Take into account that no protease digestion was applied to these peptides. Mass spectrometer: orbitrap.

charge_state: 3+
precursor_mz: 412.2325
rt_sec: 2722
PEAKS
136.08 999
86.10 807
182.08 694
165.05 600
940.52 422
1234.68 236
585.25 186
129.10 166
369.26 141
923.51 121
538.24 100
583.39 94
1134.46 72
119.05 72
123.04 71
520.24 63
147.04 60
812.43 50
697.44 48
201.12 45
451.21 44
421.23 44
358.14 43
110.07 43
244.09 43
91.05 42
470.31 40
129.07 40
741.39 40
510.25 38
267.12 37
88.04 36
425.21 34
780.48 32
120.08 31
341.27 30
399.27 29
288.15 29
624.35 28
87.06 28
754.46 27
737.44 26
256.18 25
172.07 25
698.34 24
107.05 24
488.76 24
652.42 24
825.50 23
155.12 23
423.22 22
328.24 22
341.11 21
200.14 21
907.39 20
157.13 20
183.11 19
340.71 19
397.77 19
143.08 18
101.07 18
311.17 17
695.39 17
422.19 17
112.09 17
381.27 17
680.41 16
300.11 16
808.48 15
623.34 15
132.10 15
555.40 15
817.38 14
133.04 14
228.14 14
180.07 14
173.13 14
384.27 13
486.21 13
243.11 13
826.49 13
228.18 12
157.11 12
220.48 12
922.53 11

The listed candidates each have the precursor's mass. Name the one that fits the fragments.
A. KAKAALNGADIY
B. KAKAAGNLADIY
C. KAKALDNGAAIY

It is A, KAKAALNGADIY.

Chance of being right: 99%
Explained peaks: imm(L/I) (86.10) | imm(N) (87.06) | imm(D) (88.04) | internal GA-CO (101.07) | internal GA (129.07) | imm(Y) (136.08) | internal AA (143.08) | internal NG (172.07) | y1 (182.08) | b2-NH3 (183.11) | b2 (200.14) | internal LN (228.14) | internal NGA (243.11) | internal GAD (244.09) | b3 (328.24) | b7-NH3^2 (340.71) | internal NGAD (358.14) | b4-H2O (381.27) | b4 (399.27) | b5 (470.31) | y5-H2O (520.24) | y5 (538.24) | b6 (583.39) | b7-NH3 (680.41) | b7 (697.44) | b8-NH3 (737.44) | b8 (754.46) | b9-NH3 (808.48) | b9 (825.50) | b10-H2O (922.53) | b10-NH3 (923.51) | b10 (940.52) | prec (1234.68)